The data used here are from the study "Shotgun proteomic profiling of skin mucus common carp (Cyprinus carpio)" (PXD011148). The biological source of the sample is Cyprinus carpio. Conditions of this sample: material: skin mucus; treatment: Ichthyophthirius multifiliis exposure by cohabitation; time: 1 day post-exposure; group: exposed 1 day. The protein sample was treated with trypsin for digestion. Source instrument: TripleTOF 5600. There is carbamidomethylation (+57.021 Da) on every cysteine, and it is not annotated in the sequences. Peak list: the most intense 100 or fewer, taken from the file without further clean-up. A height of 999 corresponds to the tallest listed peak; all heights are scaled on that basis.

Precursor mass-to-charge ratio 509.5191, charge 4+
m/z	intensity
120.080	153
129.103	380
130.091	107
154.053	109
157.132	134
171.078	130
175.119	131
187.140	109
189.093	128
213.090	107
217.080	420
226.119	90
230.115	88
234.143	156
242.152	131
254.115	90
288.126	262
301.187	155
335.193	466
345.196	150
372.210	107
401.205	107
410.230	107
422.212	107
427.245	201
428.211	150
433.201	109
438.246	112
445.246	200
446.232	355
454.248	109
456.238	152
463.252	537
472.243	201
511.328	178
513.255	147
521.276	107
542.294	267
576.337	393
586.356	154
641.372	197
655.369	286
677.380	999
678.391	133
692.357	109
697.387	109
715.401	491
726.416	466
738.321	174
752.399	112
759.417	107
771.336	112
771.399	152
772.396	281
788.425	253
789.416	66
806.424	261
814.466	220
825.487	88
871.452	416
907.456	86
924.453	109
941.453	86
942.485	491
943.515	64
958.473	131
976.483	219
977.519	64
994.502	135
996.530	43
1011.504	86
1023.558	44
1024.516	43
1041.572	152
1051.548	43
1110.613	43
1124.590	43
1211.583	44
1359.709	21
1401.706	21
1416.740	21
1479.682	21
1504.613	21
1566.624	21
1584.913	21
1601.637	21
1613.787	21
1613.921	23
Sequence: SEAINKEVAVSTETLQTSK [firm, 99%]
Precursor mass error: -0.4 ppm | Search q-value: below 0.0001 | Precursor neutral mass: 2034.047 Da
Annotation: y6+ 677.380 | y4+ 463.252 | b9+ 942.485 | y3+ 335.193 | b2+ 217.080 | b8+ 871.452 | y5+ 576.337 | y1-H2O+ 129.103 | y4-NH3+ 446.232 | b7+ 772.396 | y7+ 806.424 | y7-H2O+ 788.425 | y9-H2O+ 976.483 | int(ETLQ) 472.243 | y4-H2O+ 445.246 | y2+ 234.143 | b10+ 1041.572 | int(EAIN) 428.211 | y9+ 994.502 | y14-NH3++ 752.399 | y8++ 454.248 | b4+ 401.205 | b10++ 521.276 | int(QT) 230.115 | y8+ 907.456 | b10-H2O+ 1023.558 | b10-NH3+ 1024.516